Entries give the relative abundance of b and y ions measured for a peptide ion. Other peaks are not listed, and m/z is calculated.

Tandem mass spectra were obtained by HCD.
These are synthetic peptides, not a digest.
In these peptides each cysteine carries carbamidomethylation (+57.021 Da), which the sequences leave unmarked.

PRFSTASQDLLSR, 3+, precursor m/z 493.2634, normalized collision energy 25
175.119; 0.075 = y1,
244.663; 0.028 = y4^2+,
254.161; 0.049 = b2,
262.151; 0.262 = y2,
295.158; 0.049 = b5^2+,
330.677; 0.147 = b6^2+,
366.206; 0.119 = y6^2+,
374.193; 0.145 = b7^2+,
375.235; 0.601 = y3,
409.722; 0.144 = y7^2+,
438.222; 0.128 = b8^2+,
495.736; 0.503 = b9^2+,
552.278; 0.081 = b10^2+,
589.309; 0.253 = b5,
603.346; 1.000 = y5,
608.820; 0.081 = b11^2+,
660.346; 0.575 = b6,
731.405; 0.232 = y6,
747.378; 0.184 = b7,
818.437; 0.171 = y7,
875.437; 0.033 = b8,
889.474; 0.040 = y8,
990.464; 0.130 = b9,
1103.548; 0.027 = b10

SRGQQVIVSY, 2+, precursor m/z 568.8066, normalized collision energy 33
182.081; 1.000 = y1,
269.113; 0.956 = y2,
279.143; 0.081 = b5^2+,
328.677; 0.213 = b6^2+,
385.219; 0.086 = b7^2+,
429.220; 0.183 = b4,
557.279; 0.310 = b5,
656.347; 0.829 = b6,
769.432; 0.962 = b7,
868.500; 0.684 = b8,
955.532; 0.192 = b9

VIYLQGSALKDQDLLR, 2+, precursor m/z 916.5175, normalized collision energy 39
175.119; 0.356 = y1,
213.160; 1.000 = b2,
288.203; 0.087 = y2,
376.223; 0.411 = b3,
401.287; 0.593 = y3,
489.307; 0.032 = b4,
516.314; 0.090 = y4,
579.828; 0.017 = y10^2+,
608.338; 0.038 = y11^2+,
644.373; 0.791 = y5,
672.367; 0.033 = y12^2+,
728.910; 0.041 = y13^2+,
759.400; 0.309 = y6,
810.441; 0.024 = y14^2+,
887.495; 0.323 = y7,
1000.579; 0.225 = y8,
1071.616; 0.233 = y9,
1158.648; 0.193 = y10,
1215.669; 0.798 = y11,
1343.728; 0.313 = y12,
1456.812; 0.203 = y13,
1619.875; 0.133 = y14

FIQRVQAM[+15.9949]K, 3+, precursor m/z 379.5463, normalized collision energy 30
147.113; 0.343 = y1,
261.160; 0.077 = b2,
273.163; 0.042 = b4^2+,
294.148; 0.139 = y2,
365.185; 0.101 = y3,
374.710; 0.061 = y6^2+,
389.218; 0.102 = b3,
438.740; 1.000 = y7^2+,
493.244; 0.018 = y4,
495.282; 0.490 = y8^2+,
545.319; 0.013 = b4,
592.312; 0.033 = y5,
876.472; 0.016 = y7

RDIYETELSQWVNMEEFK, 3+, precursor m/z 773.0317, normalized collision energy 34
147.113; 0.215 = y1,
294.181; 0.151 = y2,
389.690; 0.053 = b6^2+,
423.224; 0.120 = y3,
548.283; 0.122 = b4,
552.266; 0.141 = y4,
677.325; 0.347 = b5,
683.307; 0.171 = y5,
711.338; 0.123 = b11^2+,
778.373; 0.268 = b6,
797.350; 0.459 = y6,
896.418; 0.436 = y7,
907.416; 1.000 = b7,
1020.500; 0.247 = b8,
1082.498; 0.390 = y8,
1107.532; 0.094 = b9,
1210.556; 0.077 = y9,
1235.590; 0.328 = b10,
1297.588; 0.094 = y10

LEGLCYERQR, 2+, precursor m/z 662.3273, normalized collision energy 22
175.119; 0.091 = y1,
243.134; 0.053 = b2,
300.155; 0.048 = b3,
303.178; 0.039 = y2,
459.279; 0.233 = y3,
541.264; 1.000 = y8^2+,
865.376; 0.094 = b7,
1149.536; 0.071 = b9

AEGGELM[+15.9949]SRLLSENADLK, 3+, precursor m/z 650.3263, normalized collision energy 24
147.113; 0.017 = y1,
201.087; 0.284 = b2,
258.108; 0.028 = b3,
260.197; 0.064 = y2,
315.130; 0.009 = b4,
375.224; 0.004 = y3,
388.693; 0.004 = y7^2+,
444.173; 0.014 = b5,
445.235; 0.004 = y8^2+,
446.261; 0.004 = y4,
474.216; 0.011 = b9^2+,
530.758; 0.011 = b10^2+,
557.257; 0.003 = b6,
560.304; 0.013 = y5,
579.828; 0.006 = y10^2+,
587.300; 0.014 = b11^2+,
623.344; 0.038 = y11^2+,
630.816; 0.003 = b12^2+,
689.346; 0.011 = y6,
696.861; 0.070 = y12^2+,
704.292; 0.003 = b7,
753.403; 0.106 = y13^2+,
776.378; 0.072 = y7,
787.878; 0.007 = b15^2+,
817.925; 0.036 = y14^2+,
845.391; 0.013 = b16^2+,
846.435; 0.083 = y15^2+,
874.946; 1.000 = y16^2+,
889.463; 0.019 = y8,
901.933; 0.003 = b17^2+,
939.467; 0.044 = y17^2+,
947.425; 0.002 = b9,
1002.547; 0.007 = y9,
1060.509; 0.005 = b10,
1173.593; 0.005 = b11

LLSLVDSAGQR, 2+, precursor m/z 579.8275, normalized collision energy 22
175.119; 0.031 = y1,
227.175; 0.602 = b2,
303.178; 0.021 = y2,
314.207; 0.230 = b3,
360.199; 0.123 = y3,
366.685; 0.022 = y7^2+,
423.227; 0.017 = y8^2+,
427.292; 0.116 = b4,
431.236; 0.077 = y4,
466.743; 0.196 = y9^2+,
518.268; 0.151 = y5,
523.285; 0.088 = y10^2+,
526.360; 0.159 = b5,
633.295; 0.685 = y6,
641.387; 0.053 = b6,
728.419; 0.020 = b7,
732.363; 0.566 = y7,
799.456; 0.020 = b8,
845.448; 0.172 = y8,
856.477; 0.007 = b9,
932.480; 1.000 = y9,
984.536; 0.009 = b10,
1045.564; 0.034 = y10

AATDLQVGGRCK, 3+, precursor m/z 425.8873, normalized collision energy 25
143.081; 0.202 = b2,
147.113; 0.129 = y1,
459.253; 0.231 = y8^2+,
516.766; 0.239 = y9^2+,
567.290; 1.000 = y10^2+,
577.287; 0.199 = y5,
602.809; 0.290 = y11^2+,
676.356; 0.152 = y6

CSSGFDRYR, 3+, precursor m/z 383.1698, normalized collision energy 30
175.119; 0.231 = y1,
247.645; 0.434 = y3^2+,
248.070; 0.036 = b2,
305.159; 0.100 = y4^2+,
338.182; 0.094 = y2,
378.693; 0.157 = y5^2+,
407.204; 0.645 = y6^2+,
450.720; 1.000 = y7^2+,
494.236; 0.879 = y8^2+